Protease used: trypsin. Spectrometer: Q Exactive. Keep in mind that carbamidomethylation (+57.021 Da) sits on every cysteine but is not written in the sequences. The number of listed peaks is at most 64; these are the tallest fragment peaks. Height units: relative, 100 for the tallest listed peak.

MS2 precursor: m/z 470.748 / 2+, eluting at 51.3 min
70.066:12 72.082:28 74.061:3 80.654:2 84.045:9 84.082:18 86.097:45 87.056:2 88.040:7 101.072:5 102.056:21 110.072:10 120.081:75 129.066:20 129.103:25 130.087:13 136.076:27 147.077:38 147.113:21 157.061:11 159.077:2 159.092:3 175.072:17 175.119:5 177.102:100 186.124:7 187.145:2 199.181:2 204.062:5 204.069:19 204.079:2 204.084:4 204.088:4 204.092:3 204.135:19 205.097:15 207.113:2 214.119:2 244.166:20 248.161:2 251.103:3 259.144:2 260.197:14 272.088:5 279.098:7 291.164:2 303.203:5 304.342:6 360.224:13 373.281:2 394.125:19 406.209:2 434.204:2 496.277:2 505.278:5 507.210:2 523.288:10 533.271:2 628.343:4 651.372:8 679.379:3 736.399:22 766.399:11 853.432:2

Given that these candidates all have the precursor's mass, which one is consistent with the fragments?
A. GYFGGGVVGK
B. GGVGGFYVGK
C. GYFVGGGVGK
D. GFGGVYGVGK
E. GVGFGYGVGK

D fits best.

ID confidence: 99%
Fragment matches: 72.082: immonium V; 84.082: immonium K-17; 120.081: immonium F; 129.103: y1-18; 130.087: y1-17; 136.076: immonium Y; 147.113: y1; 177.102: a2; 186.124: y2-18; 204.135: y2; 205.097: b2; 214.119: internal-GGV; 303.203: y3; 360.224: y4; 523.288: y5; 679.379: y7; 736.399: y8